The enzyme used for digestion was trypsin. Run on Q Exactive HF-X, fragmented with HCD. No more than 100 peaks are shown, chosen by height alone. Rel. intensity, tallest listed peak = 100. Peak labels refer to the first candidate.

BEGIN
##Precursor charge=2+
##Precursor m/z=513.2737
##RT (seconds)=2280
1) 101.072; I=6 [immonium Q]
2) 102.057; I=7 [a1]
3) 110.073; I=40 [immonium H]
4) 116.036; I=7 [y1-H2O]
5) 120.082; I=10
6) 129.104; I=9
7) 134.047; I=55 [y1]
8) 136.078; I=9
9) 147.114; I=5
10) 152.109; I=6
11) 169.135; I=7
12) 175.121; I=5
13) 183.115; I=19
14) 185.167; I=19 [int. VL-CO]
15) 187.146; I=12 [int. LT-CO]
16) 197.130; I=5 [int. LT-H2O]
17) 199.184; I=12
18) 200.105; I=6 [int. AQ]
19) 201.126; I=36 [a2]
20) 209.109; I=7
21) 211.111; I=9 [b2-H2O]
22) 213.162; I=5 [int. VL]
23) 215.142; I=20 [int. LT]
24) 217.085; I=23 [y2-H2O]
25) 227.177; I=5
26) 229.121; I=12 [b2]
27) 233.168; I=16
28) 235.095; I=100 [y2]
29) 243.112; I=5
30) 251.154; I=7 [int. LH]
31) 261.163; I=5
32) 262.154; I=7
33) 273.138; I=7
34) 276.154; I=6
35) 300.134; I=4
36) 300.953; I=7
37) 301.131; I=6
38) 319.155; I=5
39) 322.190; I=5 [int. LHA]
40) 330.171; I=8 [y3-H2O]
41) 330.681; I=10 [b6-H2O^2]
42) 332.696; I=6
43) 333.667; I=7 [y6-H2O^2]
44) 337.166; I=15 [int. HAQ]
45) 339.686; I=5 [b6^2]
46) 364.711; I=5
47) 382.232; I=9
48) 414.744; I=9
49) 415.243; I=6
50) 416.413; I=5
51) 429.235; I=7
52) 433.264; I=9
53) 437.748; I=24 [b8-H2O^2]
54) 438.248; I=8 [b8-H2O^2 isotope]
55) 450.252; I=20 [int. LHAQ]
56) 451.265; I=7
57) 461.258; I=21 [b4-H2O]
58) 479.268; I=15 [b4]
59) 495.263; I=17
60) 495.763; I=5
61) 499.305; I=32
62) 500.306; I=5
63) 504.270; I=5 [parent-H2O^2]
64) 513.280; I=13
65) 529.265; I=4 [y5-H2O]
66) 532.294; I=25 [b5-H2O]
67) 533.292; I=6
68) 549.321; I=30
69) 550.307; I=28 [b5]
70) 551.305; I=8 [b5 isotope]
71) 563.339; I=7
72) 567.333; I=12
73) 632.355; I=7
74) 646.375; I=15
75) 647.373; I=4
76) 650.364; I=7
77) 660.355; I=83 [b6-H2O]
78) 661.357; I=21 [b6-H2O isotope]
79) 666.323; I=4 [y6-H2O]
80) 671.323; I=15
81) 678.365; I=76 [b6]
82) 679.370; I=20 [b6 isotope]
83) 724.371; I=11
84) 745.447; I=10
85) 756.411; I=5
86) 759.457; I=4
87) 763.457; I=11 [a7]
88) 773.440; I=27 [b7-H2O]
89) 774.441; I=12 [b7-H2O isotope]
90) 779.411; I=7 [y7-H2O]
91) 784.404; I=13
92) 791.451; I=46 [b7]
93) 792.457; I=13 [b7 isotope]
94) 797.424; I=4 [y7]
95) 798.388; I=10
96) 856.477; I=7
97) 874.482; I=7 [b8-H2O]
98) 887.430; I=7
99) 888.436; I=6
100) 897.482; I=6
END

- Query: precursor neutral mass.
  Result 1024.533 Da; calc: (m/z − 1.00728) × 2.

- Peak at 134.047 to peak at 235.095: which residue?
  It works out to 101.048, which fits threonine (T) (residue mass 101.048).

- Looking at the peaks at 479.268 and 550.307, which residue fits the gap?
  Gap of 71.039 observed, consistent with residue mass 71.037 for alanine (A).

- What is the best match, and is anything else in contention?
  EVLHAQLTD 0.99

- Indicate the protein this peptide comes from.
  Phosphate acyltransferase (plsX, A0AB35FZZ6, Leuconostoc gelidum), residues 340 to 348 (not unique: other genes encoding it, 1).

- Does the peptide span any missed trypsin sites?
  Zero.